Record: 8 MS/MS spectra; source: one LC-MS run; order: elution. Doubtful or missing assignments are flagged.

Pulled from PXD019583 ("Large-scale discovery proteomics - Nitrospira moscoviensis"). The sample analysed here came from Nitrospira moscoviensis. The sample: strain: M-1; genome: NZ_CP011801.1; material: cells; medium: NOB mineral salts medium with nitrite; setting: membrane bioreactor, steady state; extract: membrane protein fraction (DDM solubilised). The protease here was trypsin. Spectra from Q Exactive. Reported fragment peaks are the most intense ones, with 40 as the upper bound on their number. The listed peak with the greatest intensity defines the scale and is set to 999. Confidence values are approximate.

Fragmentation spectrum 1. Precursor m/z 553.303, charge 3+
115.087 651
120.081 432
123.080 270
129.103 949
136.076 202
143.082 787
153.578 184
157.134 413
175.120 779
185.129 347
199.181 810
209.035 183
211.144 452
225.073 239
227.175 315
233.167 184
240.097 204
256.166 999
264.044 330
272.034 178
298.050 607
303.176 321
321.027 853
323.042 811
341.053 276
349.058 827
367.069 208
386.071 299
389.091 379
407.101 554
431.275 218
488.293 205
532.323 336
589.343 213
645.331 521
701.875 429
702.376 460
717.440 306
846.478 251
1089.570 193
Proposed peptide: AALLAEDQEK[Carbamidomethyl]TKQR (0.50); AALLAEDQEKTK[Carbamidomethyl]QR (0.25); something unlisted (0.25)
Peak labels under the best match: a2 at 115.087, b2 at 143.082, y1 at 175.120, b3 at 256.166, y2 at 303.176, y3 at 431.275, y4 at 532.323, y10(2+) at 645.331, y11(2+) at 701.875, y11(2+) iso1 at 702.376, y5 at 717.440, y6 at 846.478, y8 at 1089.570

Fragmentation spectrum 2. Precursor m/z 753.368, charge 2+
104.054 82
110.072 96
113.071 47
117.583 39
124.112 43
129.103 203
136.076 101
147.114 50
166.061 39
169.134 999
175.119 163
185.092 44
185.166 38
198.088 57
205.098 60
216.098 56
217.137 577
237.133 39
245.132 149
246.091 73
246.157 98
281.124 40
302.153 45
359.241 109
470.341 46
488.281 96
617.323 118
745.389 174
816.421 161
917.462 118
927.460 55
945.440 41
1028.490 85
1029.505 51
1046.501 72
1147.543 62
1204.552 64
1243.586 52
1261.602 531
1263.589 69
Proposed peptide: LMGGTT[Formyl]TAQEEIAR (0.80); LMGGTTT[Formyl]AQEEIAR (0.05)
Source protein: OmpA-like domain-containing protein (NITMOv2_2507, A0A0K2GD97)
Peak labels under the best match: imm M at 104.054, y1 at 175.119, int(GGT-H2O) at 198.088, int(GGT) at 216.098, a2 at 217.137, b2 at 245.132, int(MGG) at 246.091, y2 at 246.157, b3 at 302.153, y3 at 359.241, y4 at 488.281, y5 at 617.323, y6 at 745.389, y7 at 816.421, y8 at 917.462, y9-H2O at 1028.490, y9 at 1046.501, y10 at 1147.543, y12-H2O at 1243.586, y12 at 1261.602

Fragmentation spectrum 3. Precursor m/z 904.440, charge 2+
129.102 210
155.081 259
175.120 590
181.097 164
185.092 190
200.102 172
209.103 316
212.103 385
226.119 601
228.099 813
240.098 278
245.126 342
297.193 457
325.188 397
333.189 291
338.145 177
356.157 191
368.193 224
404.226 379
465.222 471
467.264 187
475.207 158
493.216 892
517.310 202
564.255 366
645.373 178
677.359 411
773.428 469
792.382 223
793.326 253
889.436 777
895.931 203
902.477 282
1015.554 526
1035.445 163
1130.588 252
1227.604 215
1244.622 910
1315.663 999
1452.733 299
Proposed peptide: [Formyl]-AQQHANDLEQQLASAR (0.90)
Matched intensity: 66%; Source protein: Putative Outer membrane protein, OmpA/MotB family (NITMOv2_0198, A0A0K2G6R5)
Peak labels: y1 at 175.120, a2 at 200.102, int(HA) at 209.103, b2 at 228.099, y3 at 333.189, b3-H2O at 338.145, b3 at 356.157, y4 at 404.226, a4 at 465.222, b4-H2O at 475.207, b4 at 493.216, y5 at 517.310, b5 at 564.255, y6 at 645.373, y7 at 773.428, b7 at 793.326, precursor-NH3(2+) at 895.931, y8 at 902.477, y9 at 1015.554, b9 at 1035.445, y10 at 1130.588, y11-NH3 at 1227.604, y11 at 1244.622, y12 at 1315.663, y13 at 1452.733

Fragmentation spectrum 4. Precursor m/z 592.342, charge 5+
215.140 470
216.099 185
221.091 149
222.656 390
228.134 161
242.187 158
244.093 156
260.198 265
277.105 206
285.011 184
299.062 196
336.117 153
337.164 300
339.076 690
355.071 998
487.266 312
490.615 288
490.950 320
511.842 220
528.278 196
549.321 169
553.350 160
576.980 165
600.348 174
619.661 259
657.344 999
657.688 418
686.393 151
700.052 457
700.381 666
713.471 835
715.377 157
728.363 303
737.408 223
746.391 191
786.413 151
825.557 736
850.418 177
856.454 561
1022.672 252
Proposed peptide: LTINM[Oxidation]VDRVLFDSGQAQVKPAGLKVLK with an M+1 precursor (0.50); something unlisted (0.50)
Peak labels: b2 at 215.140, y2-H2O at 242.187, y2 at 260.198, b22(3+) at 786.413, y8 at 825.557

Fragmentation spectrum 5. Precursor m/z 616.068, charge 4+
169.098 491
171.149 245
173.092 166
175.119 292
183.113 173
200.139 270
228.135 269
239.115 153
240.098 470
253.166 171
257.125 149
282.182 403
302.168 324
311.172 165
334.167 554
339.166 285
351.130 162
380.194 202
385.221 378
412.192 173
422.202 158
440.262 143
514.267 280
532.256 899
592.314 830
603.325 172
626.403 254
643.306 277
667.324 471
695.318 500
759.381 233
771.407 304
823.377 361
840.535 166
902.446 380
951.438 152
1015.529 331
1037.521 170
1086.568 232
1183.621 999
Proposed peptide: LRDM[Oxidation]YQQQVVPALMKEFGYK with an M+1 precursor (0.98)
Matched intensity: 67%; Source protein: Large ribosomal subunit protein uL5 (rplE, A0A0K2G9J7)
Peak labels: int(PA) at 169.098, int(QV-CO) at 200.139, int(QV) at 228.135, b2-NH3 at 253.166, int(QQ) at 257.125, int(PAL) at 282.182, b3 at 385.221, b6(2+) at 412.192, y4 at 514.267, b4 at 532.256, y10(2+) at 592.314, y5 at 643.306, a5 at 667.324, b5 at 695.318, b6-CH4SO at 759.381, y6 at 771.407, b6 at 823.377, y7 at 902.446, b7 at 951.438, y8 at 1015.529, y9 at 1086.568, y10 at 1183.621

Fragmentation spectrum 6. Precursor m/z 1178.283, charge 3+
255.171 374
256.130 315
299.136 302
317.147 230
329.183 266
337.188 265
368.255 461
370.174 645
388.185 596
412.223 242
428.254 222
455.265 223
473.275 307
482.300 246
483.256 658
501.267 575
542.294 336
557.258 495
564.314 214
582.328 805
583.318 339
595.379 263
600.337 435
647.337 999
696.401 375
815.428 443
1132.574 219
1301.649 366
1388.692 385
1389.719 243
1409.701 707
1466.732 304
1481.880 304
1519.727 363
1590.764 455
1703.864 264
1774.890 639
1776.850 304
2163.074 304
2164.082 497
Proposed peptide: ATNTLVLPASVSDVGSMIALAMSAMRQPAPGSTAKS with an M+2 precursor (0.90)
Matched intensity: 77%; Source protein: Stomatin-like protein 2 (Stoml, A0A0K2GK56)
Peak labels: int(PAS) at 256.130, int(TNT-H2O) at 299.136, int(TNT) at 317.147, int(NTL) at 329.183, b4-H2O at 370.174, b4 at 388.185, int(NTLV) at 428.254, a5 at 473.275, b5-H2O at 483.256, b5 at 501.267, int(PGSTAK) at 542.294, int(PASVSD) at 557.258, b6-H2O at 582.328, b6-NH3 at 583.318, b6 at 600.337, y7 at 647.337, b7-NH3 at 696.401, y9 at 815.428, y13 at 1301.649, y14 at 1388.692, y29(2+) at 1409.701, y15 at 1519.727, y16 at 1590.764, y17 at 1703.864, y18 at 1774.890, y22 at 2163.074, y22 iso1 at 2164.082

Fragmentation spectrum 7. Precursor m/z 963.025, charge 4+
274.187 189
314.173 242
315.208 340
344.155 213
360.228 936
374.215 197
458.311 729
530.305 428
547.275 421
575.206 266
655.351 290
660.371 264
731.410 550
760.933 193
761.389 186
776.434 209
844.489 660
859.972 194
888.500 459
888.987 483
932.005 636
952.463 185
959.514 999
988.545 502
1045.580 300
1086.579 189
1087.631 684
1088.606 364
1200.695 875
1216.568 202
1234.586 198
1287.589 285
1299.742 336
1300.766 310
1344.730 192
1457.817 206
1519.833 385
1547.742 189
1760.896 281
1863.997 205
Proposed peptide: VLFLTSFADDHTVLEAILSGAQGYVLKDIASDALVR with an M+1 precursor (0.90)
Matched intensity: 59%; Source protein: Transcriptional regulatory protein DevR (DosR) (devR, A0A0K2G7M3)
Peak labels: y2 at 274.187, int(LEA) at 314.173, int(SGAQ) at 344.155, b3 at 360.228, y4 at 458.311, y6 at 660.371, y7 at 731.410, y8 at 844.489, y16(2+) at 859.972, y17(2+) at 888.500, y18(2+) at 932.005, y9 at 959.514, y19(2+) at 988.545, y10 at 1087.631, y11 at 1200.695, y12 at 1299.742, y14 at 1519.833

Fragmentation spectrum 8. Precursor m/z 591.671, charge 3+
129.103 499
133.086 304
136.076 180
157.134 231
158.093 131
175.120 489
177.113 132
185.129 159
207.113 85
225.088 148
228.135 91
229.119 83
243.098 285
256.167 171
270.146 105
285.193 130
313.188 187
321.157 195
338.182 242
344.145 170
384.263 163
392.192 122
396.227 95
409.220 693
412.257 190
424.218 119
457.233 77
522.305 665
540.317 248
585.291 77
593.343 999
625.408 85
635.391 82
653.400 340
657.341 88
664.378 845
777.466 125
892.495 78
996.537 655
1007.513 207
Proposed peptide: [Formyl]-KGVVQILDDLAALAYR (0.75); something unlisted (0.25)
Peak labels: a1 at 129.103, imm Y at 136.076, int(LA-CO) at 157.134, y1-NH3 at 158.093, y1 at 175.120, int(LA) at 185.129, int(VQ) at 228.135, int(LD) at 229.119, int(GVV) at 256.167, a3 at 285.193, b3 at 313.188, y2-NH3 at 321.157, y2 at 338.182, int(LDD) at 344.145, a4 at 384.263, y3-NH3 at 392.192, y3 at 409.220, b4 at 412.257, int(ILDD) at 457.233, y4 at 522.305, b5 at 540.317, y5 at 593.343, a6 at 625.408, b6-H2O at 635.391, b6 at 653.400, y6 at 664.378, y7 at 777.466, y8 at 892.495, b9 at 996.537, y9 at 1007.513